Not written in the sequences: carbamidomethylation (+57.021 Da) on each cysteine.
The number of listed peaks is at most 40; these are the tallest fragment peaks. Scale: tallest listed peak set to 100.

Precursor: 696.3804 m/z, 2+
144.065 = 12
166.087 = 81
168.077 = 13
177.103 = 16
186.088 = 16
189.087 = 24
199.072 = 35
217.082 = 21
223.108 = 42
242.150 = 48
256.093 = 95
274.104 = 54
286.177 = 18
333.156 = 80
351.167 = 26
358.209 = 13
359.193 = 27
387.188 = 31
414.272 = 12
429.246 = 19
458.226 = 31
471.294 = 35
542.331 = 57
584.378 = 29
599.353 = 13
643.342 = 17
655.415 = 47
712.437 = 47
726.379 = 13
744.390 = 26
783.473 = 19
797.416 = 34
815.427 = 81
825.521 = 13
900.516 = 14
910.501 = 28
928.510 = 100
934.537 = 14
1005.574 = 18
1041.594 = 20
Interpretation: DTGLAGKTAIIQGF (almost certain)
Monoisotopic mass: 1390.7456 Da
Precursor mass error: +0.4 ppm
Intensity explained: 76%
From protein: Glutamate dehydrogenase (gdh-1, Q23621)
Protein's organism: Caenorhabditis elegans
Peak labels: y1 = 166.087, y2 = 223.108, y3 = 351.167, y9 = 934.537, y10 = 1005.574, b2 = 217.082, b3 = 274.104, b4 = 387.188, b5 = 458.226, b7 = 643.342, b8 = 744.390, b9 = 815.427, b10 = 928.510, b11 = 1041.594, y3-H2O = 333.156, b2-H2O = 199.072, b3-H2O = 256.093, b8-H2O = 726.379, b9-H2O = 797.416, b10-H2O = 910.501, a2 = 189.087, a4 = 359.193, a10 = 900.516, internal QG = 186.088, internal IQ = 242.150, internal TAI = 286.177, internal AGKT = 358.209, internal KTAI = 414.272

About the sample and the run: The sample was sourced from Caenorhabditis elegans. Sample details: strain: syp-4::ha(ie29); gfp::cosa-1(meIs8); genotype: HA-tagged SYP-4, GFP-tagged COSA-1; material: meiotic nuclei from germline; time: young adult (48 hours after L1); medium: peptone-enriched nematode growth medium with E. coli OP50; treatment: bait: anti-HA antibody (SYP-4::HA); extract: anti-HA immunoprecipitation, in-gel digestion. Digestion was done with chymotrypsin.